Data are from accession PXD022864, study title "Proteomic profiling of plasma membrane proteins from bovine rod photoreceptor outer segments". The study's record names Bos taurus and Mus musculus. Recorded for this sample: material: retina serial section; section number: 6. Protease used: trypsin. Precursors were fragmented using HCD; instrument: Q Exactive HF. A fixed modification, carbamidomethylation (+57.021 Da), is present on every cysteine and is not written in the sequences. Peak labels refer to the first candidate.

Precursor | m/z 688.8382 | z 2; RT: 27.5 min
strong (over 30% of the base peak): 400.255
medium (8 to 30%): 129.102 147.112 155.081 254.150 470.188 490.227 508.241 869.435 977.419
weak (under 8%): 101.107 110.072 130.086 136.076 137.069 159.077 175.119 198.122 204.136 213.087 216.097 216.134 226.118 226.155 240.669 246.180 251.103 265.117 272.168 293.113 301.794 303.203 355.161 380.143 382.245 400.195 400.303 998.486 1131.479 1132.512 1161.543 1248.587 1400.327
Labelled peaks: 147.112 -> y1 +K; 246.180 -> y2 +V; 303.203 -> y3 +G; 400.255 -> y4 +P; 869.435 -> y8; 998.486 -> y9 +E; 1161.543 -> y10 +Y; 1248.587 -> y11 +S; 216.134 -> b2 +KS; 508.241 -> b4 +YE; 977.419 -> b8; 129.102 -> y1-H2O; 130.086 -> y1-NH3; 382.245 -> y4-H2O; 198.122 -> b2-H2O; 490.227 -> b4-H2O; 101.107 -> a1; 155.081 -> PG internal; 213.087 -> DP internal; 226.118 -> PQ internal; 251.103 -> SY internal; 254.150 -> PGV internal; 265.117 -> YE-CO internal; 293.113 -> YE internal; 355.161 -> EPQ internal; 380.143 -> SYE internal; 470.188 -> PQED internal; 136.076 -> immonium Y
Candidate: KSYEPQEDPGVK - 99%
Formula: C60H93N15O22
Precursor neutral mass: 1375.662 Da
Residues the ladder does not order: P5-D8